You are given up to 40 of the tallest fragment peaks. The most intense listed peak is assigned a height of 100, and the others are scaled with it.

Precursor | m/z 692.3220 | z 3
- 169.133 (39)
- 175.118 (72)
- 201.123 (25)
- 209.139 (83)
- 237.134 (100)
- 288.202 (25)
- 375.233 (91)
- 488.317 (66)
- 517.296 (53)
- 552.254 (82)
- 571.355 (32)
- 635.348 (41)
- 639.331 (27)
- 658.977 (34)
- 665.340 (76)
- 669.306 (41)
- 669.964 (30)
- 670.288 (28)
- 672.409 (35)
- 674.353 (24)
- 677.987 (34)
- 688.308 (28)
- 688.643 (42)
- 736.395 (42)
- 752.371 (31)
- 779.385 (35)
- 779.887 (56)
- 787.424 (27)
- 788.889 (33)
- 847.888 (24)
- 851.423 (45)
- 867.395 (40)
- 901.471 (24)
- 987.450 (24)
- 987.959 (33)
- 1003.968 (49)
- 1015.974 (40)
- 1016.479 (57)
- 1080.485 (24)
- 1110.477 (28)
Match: HVWELSDQDNDTM(+15.99)LSLR
Confidence: 99%
Elemental formula: C87H135N25O32S | Theoretical neutral mass: 2073.9426 Da | Mass error: +0.8 ppm | Intensity explained: 57% | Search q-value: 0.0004
Matched peaks:
175.12: y1
201.12: LS internal
209.14: a2
237.13: b2
288.20: y2
375.23: y3
488.32: y4
552.25: b4
571.36: y5-CH4SO
635.35: y5
665.34: b5
670.29: b11²⁺
736.40: y6
752.37: b6
787.42: y7-CH4SO
851.42: y7
867.40: b7
901.47: y8-CH4SO
1080.49: y9
1110.48: b9

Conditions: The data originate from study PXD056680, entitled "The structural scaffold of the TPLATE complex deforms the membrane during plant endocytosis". Sample source (organism): Arabidopsis thaliana. The study determines the structure and flexibility of the plant TPLATE endocytic complex by integrative structural approaches including crosslinking mass spectrometry. Proteins were cut into peptides with trypsin.